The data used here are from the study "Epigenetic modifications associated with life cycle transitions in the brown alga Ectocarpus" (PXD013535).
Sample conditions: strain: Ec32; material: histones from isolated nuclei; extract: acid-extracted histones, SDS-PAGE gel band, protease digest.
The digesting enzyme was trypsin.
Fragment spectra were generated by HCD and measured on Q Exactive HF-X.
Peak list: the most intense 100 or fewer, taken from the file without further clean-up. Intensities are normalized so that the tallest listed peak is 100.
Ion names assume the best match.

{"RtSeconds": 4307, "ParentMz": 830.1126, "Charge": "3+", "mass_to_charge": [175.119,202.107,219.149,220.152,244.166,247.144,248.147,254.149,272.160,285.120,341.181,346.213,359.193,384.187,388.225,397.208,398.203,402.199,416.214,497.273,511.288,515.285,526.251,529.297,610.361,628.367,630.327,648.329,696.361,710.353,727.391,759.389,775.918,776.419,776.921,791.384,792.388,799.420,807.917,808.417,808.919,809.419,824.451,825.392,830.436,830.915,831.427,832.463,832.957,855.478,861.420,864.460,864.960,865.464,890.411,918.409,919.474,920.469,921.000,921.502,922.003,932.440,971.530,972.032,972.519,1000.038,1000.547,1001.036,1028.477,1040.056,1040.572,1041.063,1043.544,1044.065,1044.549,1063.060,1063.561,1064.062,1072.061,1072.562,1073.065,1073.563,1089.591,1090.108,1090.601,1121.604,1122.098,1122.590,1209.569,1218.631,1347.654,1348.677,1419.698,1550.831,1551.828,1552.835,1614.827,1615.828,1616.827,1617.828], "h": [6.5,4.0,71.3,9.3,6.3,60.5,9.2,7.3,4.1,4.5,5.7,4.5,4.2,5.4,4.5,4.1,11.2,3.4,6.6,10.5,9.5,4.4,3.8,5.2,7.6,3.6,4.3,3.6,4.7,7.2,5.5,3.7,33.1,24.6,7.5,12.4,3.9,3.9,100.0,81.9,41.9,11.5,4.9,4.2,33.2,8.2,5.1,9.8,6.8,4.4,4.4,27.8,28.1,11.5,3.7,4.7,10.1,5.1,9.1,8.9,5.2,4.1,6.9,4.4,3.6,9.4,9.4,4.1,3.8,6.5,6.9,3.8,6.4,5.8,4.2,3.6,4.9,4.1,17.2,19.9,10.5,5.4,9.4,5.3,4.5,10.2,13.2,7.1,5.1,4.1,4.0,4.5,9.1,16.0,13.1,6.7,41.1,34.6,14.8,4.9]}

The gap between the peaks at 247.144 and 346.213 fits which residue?
For a gap of 99.069, the match is valine (V), with residue mass 99.068.

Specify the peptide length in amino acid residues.
25 amino acid residues.

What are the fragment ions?
y1 +R at 175.119, y4 +GGV at 388.225, y8 at 791.384, y9 +K at 919.474, y11 +GI at 1089.591, y12 +E at 1218.631, y13 +E at 1347.654, y15^2 +GL at 759.389, y16 +P at 1614.827, y16^2 at 807.917, y17^2 +I at 864.460, y18^2 +I at 921.000, y19^2 +T at 971.530, y20^2 +G at 1000.038, y21^2 +S at 1043.544, y22^2 +G at 1072.061, y23^2 +V at 1121.604, b2 +FV at 247.144, b3 +V at 346.213, b7 at 648.329, y9-CH4SO at 855.478, y15-CH4SO^2 at 727.391, y16-CH4SO at 1550.831, y16-CH4SO^2 at 775.918, y17-CH4SO^2 at 832.463, y22-H2O^2 at 1063.060, b7-H2O at 630.327, a2 at 219.149, p-NH3^3 at 824.451, int(GTI-H2O) at 254.149, int(GTI) at 272.160, int(SGTI) at 359.193, int(PGLE) at 397.208, int(PGLEE) at 526.251, a2 iso1 at 220.152, b2 iso1 at 248.147, y16-CH4SO^2 iso1 at 776.419, y16-CH4SO^2 iso2 at 776.921, y8 iso1 at 792.388, y16^2 iso1 at 808.417, y16^2 iso2 at 808.919, y16^2 iso3 at 809.419, y17^2 iso1 at 864.960, y17^2 iso2 at 865.464, y9 iso1 at 920.469, y18^2 iso1 at 921.502, y18^2 iso2 at 922.003, y19^2 iso1 at 972.032, y20^2 iso1 at 1000.547, y22-H2O^2 iso1 at 1063.561, y22-H2O^2 iso2 at 1064.062, y22^2 iso1 at 1072.562, y22^2 iso2 at 1073.065, y22^2 iso3 at 1073.563, y11 iso1 at 1090.601, y23^2 iso1 at 1122.098, y23^2 iso2 at 1122.590, y16-CH4SO iso1 at 1551.828, y16-CH4SO iso2 at 1552.835, y16 iso1 at 1615.828, y16 iso2 at 1616.827, y16 iso3 at 1617.828

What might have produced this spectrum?
FVVGSGTIIPGLEEGIKGM[+15.9949]QAGGVR
Est. probability: 99%